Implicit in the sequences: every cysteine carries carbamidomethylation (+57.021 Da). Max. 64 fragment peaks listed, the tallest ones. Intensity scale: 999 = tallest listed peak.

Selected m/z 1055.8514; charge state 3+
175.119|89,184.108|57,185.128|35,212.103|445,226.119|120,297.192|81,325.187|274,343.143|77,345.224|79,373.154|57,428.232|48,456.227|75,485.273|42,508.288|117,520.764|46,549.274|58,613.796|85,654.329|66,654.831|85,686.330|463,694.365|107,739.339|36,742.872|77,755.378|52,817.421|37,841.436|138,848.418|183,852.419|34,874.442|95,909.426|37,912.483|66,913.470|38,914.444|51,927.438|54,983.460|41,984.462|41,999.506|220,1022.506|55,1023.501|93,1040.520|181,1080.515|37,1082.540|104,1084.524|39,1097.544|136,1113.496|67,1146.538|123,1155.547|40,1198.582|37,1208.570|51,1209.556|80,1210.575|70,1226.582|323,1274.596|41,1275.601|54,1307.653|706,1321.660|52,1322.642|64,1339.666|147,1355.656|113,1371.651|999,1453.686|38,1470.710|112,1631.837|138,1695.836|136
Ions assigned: {"y11+": 1371.65, "y11-CH4SO+": 1307.65, "y11++": 686.33, "int. PN": 212.10, "b12+": 1226.58, "int. PNI": 325.19, "y8+": 999.51, "y14++": 848.42, "b10+": 1040.52, "b13+": 1339.67, "y6+": 841.44, "y14-CH4SO+": 1631.84, "y14+": 1695.84, "b11+": 1097.54, "y9+": 1146.54, "int. PQ": 226.12, "y4+": 508.29, "b14+": 1470.71, "y5+": 694.37, "y9-CH4SO+": 1082.54, "b10-NH3+": 1023.50, "y1+": 175.12, "y11-CH4SO++ 13C": 654.83, "b12++": 613.80, "b12-NH3+": 1209.56, "y3+": 345.22, "int. MPN": 343.14, "y12++": 742.87, "int. IMPN": 456.23, "y11-CH4SO++": 654.33, "b13-NH3+": 1322.64, "b11++": 549.27, "int. PN-CO": 184.11, "int. PQM[+15.9949]": 373.15, "b10-H2O+": 1022.51, "y10+ 13C": 1275.60, "b13-H2O+": 1321.66, "b12-H2O+": 1208.57, "b10++": 520.76, "y10+": 1274.60, "b14-NH3+": 1453.69, "a12+": 1198.58, "b11-NH3+": 1080.52, "b2+": 185.13}
Peptide matches:
1. IAATME[-18.0106]NAQKGEIMPNIPQM[+15.9949]SAFWYAVR: 45%
2. IAAT[-18.0106]MENAQKGEIMPNIPQM[+15.9949]SAFWYAVR: 30%
The site of the modification is ambiguous.
Neutral mass: 3164.532 Da

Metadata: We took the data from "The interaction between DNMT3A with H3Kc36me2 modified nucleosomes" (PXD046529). The sample was sourced from Homo sapiens. The sample: material: recombinant DNMT3A1 (1-427) in complex with H3Kc36me2 nucleosomes; treatment: EDC/sulfo-NHS cross-linking; extract: gel bands above DNMT3A1 1-427, tryptic digest. Digestion of the proteins employed trypsin. Mass spectrometer used: Orbitrap Fusion Lumos.